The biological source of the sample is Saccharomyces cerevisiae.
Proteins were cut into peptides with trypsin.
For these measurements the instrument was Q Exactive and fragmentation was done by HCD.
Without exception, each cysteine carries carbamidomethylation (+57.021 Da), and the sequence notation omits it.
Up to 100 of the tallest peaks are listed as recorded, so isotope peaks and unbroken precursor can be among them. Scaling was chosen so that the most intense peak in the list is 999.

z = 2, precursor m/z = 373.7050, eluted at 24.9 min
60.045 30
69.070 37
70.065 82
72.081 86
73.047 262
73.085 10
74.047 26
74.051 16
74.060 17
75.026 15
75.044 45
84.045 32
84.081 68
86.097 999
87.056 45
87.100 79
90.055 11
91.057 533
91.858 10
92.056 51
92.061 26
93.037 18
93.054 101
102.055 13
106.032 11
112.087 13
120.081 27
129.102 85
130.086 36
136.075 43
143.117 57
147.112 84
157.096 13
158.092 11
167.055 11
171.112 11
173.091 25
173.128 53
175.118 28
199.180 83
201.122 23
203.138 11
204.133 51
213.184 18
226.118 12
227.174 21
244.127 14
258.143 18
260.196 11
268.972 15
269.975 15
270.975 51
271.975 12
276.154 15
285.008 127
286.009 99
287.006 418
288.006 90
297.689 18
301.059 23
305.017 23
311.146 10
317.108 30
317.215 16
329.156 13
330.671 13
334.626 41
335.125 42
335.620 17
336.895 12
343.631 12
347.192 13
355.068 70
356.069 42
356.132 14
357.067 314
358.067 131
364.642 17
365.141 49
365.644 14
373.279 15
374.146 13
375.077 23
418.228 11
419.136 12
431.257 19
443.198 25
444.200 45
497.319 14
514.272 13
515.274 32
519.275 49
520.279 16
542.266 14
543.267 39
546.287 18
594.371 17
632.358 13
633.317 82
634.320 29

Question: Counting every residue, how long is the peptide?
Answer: Residue count: 7.

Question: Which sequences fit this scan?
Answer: ISDNLGK 99%

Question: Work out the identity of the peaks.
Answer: 147.112 [y1 +K], 204.133 [y2 +G], 317.215 [y3 +L], 431.257 [y4 +N], 546.287 [y5 +D], 633.317 [y6 +S], 201.122 [b2 +IS], 129.102 [y1-H2O], 130.086 [y1-NH3], 173.128 [a2], 317.108 [internal-SDN], 60.045 [S immonium], 84.081 [K-NH3 immonium], 86.097 [L/I immonium], 87.056 [N immonium], 87.100 [L/I immonium isotope], 634.320 [y6 isotope]
Looks chimeric with: ILTAAEK, charge 2, m/z 373.23; its peaks: 227.174 [b2], 276.154 [y2], 347.192 [y3], 418.228 [y4], 519.275 [y5], 632.358 [y6]